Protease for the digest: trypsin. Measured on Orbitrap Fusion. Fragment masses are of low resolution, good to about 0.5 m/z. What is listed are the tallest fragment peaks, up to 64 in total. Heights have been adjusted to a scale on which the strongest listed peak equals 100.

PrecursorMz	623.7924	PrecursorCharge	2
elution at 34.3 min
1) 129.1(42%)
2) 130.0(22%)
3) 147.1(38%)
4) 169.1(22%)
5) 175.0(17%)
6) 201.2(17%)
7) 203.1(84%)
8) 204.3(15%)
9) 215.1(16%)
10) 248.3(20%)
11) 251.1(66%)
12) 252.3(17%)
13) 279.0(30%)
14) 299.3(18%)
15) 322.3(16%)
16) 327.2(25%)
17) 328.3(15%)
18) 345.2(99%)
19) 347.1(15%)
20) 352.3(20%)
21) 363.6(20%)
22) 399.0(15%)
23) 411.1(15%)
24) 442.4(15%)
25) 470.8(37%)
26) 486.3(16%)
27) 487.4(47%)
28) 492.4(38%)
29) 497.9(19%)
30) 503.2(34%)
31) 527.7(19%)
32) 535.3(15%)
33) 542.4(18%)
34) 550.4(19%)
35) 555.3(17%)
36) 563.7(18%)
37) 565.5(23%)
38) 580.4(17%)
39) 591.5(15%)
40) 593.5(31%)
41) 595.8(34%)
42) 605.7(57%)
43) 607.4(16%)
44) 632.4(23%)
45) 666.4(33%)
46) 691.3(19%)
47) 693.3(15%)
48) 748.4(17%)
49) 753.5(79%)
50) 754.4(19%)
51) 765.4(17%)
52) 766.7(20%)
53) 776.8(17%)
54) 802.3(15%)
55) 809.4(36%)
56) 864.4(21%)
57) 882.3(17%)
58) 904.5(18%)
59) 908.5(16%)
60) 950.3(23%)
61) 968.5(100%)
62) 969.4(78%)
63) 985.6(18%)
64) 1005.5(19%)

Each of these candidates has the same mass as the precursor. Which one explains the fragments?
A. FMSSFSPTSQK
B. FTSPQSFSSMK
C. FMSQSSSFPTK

(C)
Tally of matched b and y ions: 4 for A, 4 for B and 9 for C.

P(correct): 99%
Matched peaks:
- y9, 968.5
- y3, 345.2
- y7, 753.5
- y9 isotope, 969.4
- a2, 251.1
- y1-H2O, 129.1
- y1, 147.1
- y4, 492.4
- y6, 666.4
- b2, 279.0
- y3-H2O, 327.2
- y8-NH3, 864.4
- y2, 248.3
- y10++, 550.4
- y7 isotope, 754.4